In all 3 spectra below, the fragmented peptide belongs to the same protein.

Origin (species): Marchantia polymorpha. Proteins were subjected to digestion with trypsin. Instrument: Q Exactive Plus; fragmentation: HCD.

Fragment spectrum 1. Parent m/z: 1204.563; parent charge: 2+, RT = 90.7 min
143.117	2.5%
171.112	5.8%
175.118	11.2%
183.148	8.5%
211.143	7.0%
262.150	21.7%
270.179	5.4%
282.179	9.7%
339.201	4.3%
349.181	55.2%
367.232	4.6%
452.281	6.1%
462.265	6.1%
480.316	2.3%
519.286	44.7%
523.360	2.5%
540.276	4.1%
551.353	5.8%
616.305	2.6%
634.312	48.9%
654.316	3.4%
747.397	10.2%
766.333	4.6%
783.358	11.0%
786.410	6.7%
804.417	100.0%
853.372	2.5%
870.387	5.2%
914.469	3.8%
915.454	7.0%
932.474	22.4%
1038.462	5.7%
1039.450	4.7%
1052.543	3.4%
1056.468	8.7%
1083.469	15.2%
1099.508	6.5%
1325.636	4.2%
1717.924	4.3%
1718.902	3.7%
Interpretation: GLVPLAGSNNESWC[+47.9847]QGLDGLSSR
How sure: 90%
Peak labels:
143.117	2.5% <a2>
171.112	5.8% <b2>
175.118	11.2% <y1>
183.148	8.5% <internal PL-CO>
211.143	7.0% <internal PL>
262.150	21.7% <y2>
270.179	5.4% <b3>
282.179	9.7% <internal PLA>
339.201	4.3% <internal PLAG>
349.181	55.2% <y3>
367.232	4.6% <b4>
452.281	6.1% <none>
462.265	6.1% <y4>
480.316	2.3% <b5>
519.286	44.7% <y5>
523.360	2.5% <a6>
540.276	4.1% <internal PLAGSN>
551.353	5.8% <b6>
616.305	2.6% <y6-H2O>
634.312	48.9% <y6>
654.316	3.4% <none>
747.397	10.2% <y7>
766.333	4.6% <none>
783.358	11.0% <none>
786.410	6.7% <y8-H2O>
804.417	100.0% <y8>
853.372	2.5% <none>
870.387	5.2% <none>
914.469	3.8% <y9-H2O>
915.454	7.0% <y9-NH3>
932.474	22.4% <y9>
1038.462	5.7% <none>
1039.450	4.7% <none>
1052.543	3.4% <none>
1056.468	8.7% <none>
1083.469	15.2% <y10>
1099.508	6.5% <none>
1325.636	4.2% <b13>
1717.924	4.3% <none>
1718.902	3.7% <none>

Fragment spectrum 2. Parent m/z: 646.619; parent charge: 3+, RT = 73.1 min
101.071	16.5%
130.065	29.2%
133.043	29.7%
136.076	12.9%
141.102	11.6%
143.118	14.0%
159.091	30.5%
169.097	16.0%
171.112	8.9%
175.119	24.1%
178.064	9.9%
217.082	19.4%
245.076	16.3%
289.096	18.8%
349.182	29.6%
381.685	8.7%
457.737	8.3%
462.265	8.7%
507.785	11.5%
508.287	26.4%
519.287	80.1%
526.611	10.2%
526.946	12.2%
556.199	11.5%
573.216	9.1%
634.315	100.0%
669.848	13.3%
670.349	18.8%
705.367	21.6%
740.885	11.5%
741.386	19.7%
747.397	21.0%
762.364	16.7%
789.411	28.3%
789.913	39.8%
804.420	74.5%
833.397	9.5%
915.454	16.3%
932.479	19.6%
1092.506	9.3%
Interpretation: AGSNNESWC[+57.0215]QGLDGLSSR
How sure: 99%
Peak labels:
101.071	16.5% <a2>
130.065	29.2% <none>
133.043	29.7% <imm C(cam)>
136.076	12.9% <none>
141.102	11.6% <none>
143.118	14.0% <internal GL-CO>
159.091	30.5% <imm W>
169.097	16.0% <none>
171.112	8.9% <internal GL>
175.119	24.1% <y1>
178.064	9.9% <none>
217.082	19.4% <internal ES>
245.076	16.3% <none>
289.096	18.8% <internal C[+57.0215]Q>
349.182	29.6% <y3>
381.685	8.7% <none>
457.737	8.3% <y9-H2O++>
462.265	8.7% <y4>
507.785	11.5% <none>
508.287	26.4% <none>
519.287	80.1% <y5>
526.611	10.2% <none>
526.946	12.2% <none>
556.199	11.5% <b6-NH3>
573.216	9.1% <none>
634.315	100.0% <y6>
669.848	13.3% <none>
670.349	18.8% <none>
705.367	21.6% <none>
740.885	11.5% <none>
741.386	19.7% <none>
747.397	21.0% <y7>
762.364	16.7% <none>
789.411	28.3% <none>
789.913	39.8% <none>
804.420	74.5% <y8>
833.397	9.5% <none>
915.454	16.3% <y9-NH3>
932.479	19.6% <y9>
1092.506	9.3% <y10>

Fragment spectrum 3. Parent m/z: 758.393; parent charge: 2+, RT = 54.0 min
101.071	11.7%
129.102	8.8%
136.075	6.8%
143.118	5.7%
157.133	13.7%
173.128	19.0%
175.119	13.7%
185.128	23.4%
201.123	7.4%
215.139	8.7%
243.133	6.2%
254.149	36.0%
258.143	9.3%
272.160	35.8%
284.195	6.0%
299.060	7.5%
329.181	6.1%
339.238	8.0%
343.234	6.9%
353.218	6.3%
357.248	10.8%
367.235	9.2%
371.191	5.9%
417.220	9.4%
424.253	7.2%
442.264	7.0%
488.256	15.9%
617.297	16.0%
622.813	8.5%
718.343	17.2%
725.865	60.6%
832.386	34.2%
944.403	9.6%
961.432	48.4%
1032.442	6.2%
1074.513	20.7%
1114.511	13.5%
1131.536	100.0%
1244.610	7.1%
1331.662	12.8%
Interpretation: LASIGLENTEANRQ
How sure: 99%
Peak labels:
101.071	11.7% <imm Q>
129.102	8.8% <none>
136.075	6.8% <none>
143.118	5.7% <none>
157.133	13.7% <a2>
173.128	19.0% <internal SI-CO>
175.119	13.7% <none>
185.128	23.4% <b2>
201.123	7.4% <internal SI>
215.139	8.7% <internal LE-CO>
243.133	6.2% <internal LE>
254.149	36.0% <b3-H2O>
258.143	9.3% <internal SIG>
272.160	35.8% <b3>
284.195	6.0% <internal IGL>
299.060	7.5% <none>
329.181	6.1% <internal ASIG>
339.238	8.0% <none>
343.234	6.9% <none>
353.218	6.3% <none>
357.248	10.8% <none>
367.235	9.2% <b4-H2O>
371.191	5.9% <none>
417.220	9.4% <y3>
424.253	7.2% <b5-H2O>
442.264	7.0% <b5>
488.256	15.9% <y4>
617.297	16.0% <y5>
622.813	8.5% <y11++>
718.343	17.2% <y6>
725.865	60.6% <none>
832.386	34.2% <y7>
944.403	9.6% <y8-NH3>
961.432	48.4% <y8>
1032.442	6.2% <none>
1074.513	20.7% <y9>
1114.511	13.5% <y10-NH3>
1131.536	100.0% <y10>
1244.610	7.1% <y11>
1331.662	12.8% <y12>

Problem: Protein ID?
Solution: Fructose-bisphosphate aldolase (AXG93_4542s1060, A0A176W271).

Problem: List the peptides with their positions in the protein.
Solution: LASIGLENTEANRQ (83-96), GLVPLAGSNNESWCQGLDGLSSR (150-172), AGSNNESWCQGLDGLSSR (155-172).

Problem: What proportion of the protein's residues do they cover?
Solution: 37 of the 398 residues, or 9%.